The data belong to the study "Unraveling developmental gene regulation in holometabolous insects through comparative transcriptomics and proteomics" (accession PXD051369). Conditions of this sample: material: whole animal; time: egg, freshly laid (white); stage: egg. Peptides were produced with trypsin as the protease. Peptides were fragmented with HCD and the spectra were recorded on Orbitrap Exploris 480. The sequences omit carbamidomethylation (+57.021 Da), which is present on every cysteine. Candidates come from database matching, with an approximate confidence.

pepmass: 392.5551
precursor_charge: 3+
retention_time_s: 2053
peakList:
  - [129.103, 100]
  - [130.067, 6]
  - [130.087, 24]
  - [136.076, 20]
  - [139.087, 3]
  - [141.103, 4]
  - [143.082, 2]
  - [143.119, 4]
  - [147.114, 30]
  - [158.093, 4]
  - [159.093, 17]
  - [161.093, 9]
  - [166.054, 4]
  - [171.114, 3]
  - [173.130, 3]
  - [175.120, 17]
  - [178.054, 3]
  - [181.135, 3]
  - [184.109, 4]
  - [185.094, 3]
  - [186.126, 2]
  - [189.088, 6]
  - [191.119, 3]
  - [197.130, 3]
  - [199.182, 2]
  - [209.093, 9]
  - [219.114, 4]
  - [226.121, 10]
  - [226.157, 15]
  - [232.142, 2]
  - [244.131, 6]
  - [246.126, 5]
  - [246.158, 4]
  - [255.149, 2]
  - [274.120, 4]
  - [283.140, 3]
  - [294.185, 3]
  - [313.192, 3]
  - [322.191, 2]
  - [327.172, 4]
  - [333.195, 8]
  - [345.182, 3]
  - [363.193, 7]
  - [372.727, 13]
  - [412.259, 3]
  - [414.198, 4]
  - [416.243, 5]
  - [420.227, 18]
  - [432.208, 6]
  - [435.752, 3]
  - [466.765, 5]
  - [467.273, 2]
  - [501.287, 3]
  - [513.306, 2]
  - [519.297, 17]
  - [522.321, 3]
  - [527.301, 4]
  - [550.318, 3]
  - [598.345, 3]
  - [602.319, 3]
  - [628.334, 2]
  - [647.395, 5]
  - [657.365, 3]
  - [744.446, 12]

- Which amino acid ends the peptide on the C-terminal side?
  Lysine, K.

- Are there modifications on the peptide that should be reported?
  Nope.

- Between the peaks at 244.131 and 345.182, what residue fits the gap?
  The separation is 101.051, consistent with threonine (T) at residue mass 101.048.

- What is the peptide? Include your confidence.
    DKTSPKVSWK	99%

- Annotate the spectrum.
  147.114: y1, 333.195: y2, 420.227: y3, 519.297: y4, 647.395: y5, 744.446: y6, 372.727: y6++, 416.243: y7++, 466.765: y8++, 244.131: b2, 345.182: b3, 432.208: b4, 657.365: b6, 129.103: y1-H2O, 130.087: y1-NH3, 501.287: y4-H2O, 226.121: b2-H2O, 327.172: b3-H2O, 414.198: b4-H2O, 313.192: internal SPK, 412.259: internal SPKV, 159.093: Imm-W